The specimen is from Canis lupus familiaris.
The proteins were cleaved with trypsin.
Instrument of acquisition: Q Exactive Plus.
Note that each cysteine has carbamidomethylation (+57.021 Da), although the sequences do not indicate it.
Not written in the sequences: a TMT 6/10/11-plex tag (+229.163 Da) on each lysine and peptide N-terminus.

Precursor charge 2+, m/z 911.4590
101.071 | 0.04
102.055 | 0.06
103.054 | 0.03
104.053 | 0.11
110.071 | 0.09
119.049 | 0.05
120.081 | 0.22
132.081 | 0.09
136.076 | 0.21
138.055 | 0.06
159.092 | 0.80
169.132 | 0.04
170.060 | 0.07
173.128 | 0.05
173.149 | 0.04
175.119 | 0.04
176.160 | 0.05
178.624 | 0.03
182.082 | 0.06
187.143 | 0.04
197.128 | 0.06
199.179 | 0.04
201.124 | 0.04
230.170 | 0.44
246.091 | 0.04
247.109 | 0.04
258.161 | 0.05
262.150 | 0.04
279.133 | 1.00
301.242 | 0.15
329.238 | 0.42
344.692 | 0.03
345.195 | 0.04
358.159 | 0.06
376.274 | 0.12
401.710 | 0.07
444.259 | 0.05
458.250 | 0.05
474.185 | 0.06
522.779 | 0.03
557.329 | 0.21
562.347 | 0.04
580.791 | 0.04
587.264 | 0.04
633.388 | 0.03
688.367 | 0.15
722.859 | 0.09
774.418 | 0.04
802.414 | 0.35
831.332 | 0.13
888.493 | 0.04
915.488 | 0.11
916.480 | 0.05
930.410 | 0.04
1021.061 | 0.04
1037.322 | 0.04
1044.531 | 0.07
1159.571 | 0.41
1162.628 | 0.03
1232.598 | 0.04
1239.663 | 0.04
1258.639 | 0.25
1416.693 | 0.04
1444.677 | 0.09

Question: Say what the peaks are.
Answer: 182.08 y1+ | 279.13 y2+ | 329.24 b1+ | 557.33 b3+ | 688.37 b4+ | 802.41 b5+ | 915.49 b6+ | 1044.53 b7+ | 1159.57 b8+ | 1258.64 b9+ | 301.24 a1+ | 774.42 a5+ | 169.13 int VP-CO | 197.13 int VP | 246.09 int MN | 358.16 int LED | 474.19 int PMMN | 587.26 int PMMNL | 102.06 imm E | 104.05 imm M | 136.08 imm Y | 159.09 imm W | 230.17 tag ion

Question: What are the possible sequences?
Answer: {"VPMMNLEDVWVPY": 0.99}